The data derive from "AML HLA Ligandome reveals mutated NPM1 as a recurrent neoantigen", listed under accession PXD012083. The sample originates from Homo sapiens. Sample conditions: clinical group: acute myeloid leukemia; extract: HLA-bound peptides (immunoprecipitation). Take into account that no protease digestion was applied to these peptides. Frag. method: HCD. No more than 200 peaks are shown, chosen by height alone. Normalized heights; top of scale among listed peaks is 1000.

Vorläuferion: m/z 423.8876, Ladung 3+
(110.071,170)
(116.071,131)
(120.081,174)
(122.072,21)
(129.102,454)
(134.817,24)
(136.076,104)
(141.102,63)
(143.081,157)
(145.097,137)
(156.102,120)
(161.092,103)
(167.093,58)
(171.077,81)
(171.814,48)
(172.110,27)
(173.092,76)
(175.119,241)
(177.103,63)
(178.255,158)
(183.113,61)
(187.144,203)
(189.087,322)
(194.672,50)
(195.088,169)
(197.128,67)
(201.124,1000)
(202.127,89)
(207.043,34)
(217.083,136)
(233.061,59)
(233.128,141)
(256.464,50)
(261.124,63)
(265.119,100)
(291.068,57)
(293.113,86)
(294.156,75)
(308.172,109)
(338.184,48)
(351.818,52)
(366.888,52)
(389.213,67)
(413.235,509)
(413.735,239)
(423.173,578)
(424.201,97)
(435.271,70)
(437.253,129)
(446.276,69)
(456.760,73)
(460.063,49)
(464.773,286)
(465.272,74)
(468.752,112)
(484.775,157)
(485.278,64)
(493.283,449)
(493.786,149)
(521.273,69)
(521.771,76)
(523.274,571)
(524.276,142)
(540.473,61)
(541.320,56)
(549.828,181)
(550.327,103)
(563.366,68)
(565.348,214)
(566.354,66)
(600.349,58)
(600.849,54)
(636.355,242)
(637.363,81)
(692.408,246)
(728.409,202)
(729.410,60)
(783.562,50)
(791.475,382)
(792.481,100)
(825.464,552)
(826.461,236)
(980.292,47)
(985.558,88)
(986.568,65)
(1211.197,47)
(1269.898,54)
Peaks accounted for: 136.076 = immonium Y | 175.119 = y1 | 201.124 = a2 | 202.127 = a2 isotope | 338.184 = y2 | 413.235 = y6++ | 413.735 = y6++ isotope | 437.253 = y3 | 468.752 = y7-H2O++ | 521.273 = y8++ | 521.771 = y8++ isotope | 565.348 = y4 | 566.354 = y4 isotope | 728.409 = y5 | 729.410 = y5 isotope | 825.464 = y6 | 826.461 = y6 isotope
Proposed sequence: DISEPYKVYR, confident
Modifications: none | Chemical formula: C58H88N14O18 | Monoisotopic mass: 1268.6401 Da | Error: +0.7 ppm | Share of listed intensity explained: 31% | Measured neutral mass: 1268.641 Da | Order not shown by the fragments: D1-I2, S3-E4
Looks chimeric with: ATIGHVEKFLR, charge 3, m/z 424.25; its peaks: 173.092 = b2 | 435.271 = y3 | 563.366 = y4 | 692.408 = y5 | 791.475 = y6 | 985.558 = y8